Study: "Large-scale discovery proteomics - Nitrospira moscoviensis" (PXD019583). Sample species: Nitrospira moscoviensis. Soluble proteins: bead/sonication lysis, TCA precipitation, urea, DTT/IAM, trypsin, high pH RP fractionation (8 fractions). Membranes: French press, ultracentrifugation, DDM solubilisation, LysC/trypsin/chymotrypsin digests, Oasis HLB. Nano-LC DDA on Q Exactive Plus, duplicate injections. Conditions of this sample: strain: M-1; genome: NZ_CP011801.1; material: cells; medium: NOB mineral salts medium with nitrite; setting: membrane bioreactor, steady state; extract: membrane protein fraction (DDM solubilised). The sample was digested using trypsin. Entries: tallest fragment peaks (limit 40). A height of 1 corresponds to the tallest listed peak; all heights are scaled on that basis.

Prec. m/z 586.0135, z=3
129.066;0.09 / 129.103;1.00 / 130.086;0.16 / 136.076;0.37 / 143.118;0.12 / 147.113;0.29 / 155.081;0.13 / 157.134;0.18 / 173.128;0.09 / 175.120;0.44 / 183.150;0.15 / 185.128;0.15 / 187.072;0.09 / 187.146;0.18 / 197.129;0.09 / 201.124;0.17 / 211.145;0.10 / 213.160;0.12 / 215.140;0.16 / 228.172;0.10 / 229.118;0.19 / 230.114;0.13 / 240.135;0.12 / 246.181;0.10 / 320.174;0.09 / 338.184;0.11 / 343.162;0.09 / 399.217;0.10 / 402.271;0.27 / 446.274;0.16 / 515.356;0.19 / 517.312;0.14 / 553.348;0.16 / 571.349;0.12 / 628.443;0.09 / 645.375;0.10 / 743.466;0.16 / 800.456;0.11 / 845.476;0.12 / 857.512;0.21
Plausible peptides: {"VKTLETQVNDLLGVVK": "secure"}
Modifications: none
Chemical formula: C78H138N20O25
Theoretical neutral mass: 1755.0142 Da
Intensity explained: 44%
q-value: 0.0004
From protein: Lipoprotein (NITMOv2_3025, A0A0K2GEQ2)
Location: 263-278
Protein's organism: Nitrospira moscoviensis
Neutral mass: 1755.019 Da
Annotation:
- y1-H2O, 129.103
- y1-NH3, 130.086
- y1, 147.113
- y3++, 173.128
- b2-NH3, 211.145
- b2, 228.172
- y2, 246.181
- int(NDL), 343.162
- y4, 402.271
- y5, 515.356
- b5, 571.349
- y6, 628.443
- y7, 743.466
- b7, 800.456
- y8, 857.512
Likely also present: ISHPLPFHLKEGTVLVGTVEEGAAGTLR, charge 5, m/z 586.53; its peaks: y1 175.120, b2 201.124, b3 338.184, y4 446.274, y5 517.312, b6 645.375